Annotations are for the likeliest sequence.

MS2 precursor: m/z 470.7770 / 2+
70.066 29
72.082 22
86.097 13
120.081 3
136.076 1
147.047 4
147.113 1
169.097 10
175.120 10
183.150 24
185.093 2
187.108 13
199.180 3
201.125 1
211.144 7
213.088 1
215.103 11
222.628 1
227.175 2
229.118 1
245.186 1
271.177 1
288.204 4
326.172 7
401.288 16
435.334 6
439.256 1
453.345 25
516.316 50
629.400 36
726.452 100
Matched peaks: {"P immonium": 70.066, "V immonium": 72.082, "L/I immonium": 86.097, "y1": 175.120, "int PL-CO": 183.150, "int DP-CO": 185.093, "a2": 187.108, "int IL-CO": 199.180, "int LD-CO": 201.125, "int PL": 211.144, "int DP": 213.088, "b2": 215.103, "int IL": 227.175, "int LD": 229.118, "y2-NH3": 271.177, "y2": 288.204, "int DPL": 326.172, "y3": 401.288, "int PLDI": 439.256, "y4": 516.316, "y5": 629.400, "y6": 726.452}
Call: VDPLDILR - high, 99%
Modifications: none; Matched intensity: 87%; Bonds covered: 6 of 7; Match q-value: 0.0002; Protein match: Probable quinone oxidoreductase (SMACR_01165, A0A8S8ZBI7); Protein's organism: Sordaria macrospora; Precursor neutral mass: 939.539 Da; Order taken from the database: V1-D2

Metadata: Sampled organism(s): Sordaria macrospora. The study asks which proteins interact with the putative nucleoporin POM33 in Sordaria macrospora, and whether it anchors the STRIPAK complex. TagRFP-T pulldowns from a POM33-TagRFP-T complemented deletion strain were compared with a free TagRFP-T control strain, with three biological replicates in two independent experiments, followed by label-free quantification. Digestion enzyme: trypsin. The instrument in this experiment was Q Exactive HF. Where isotope peaks gave a fragment's charge, it was converted to its singly charged m/z.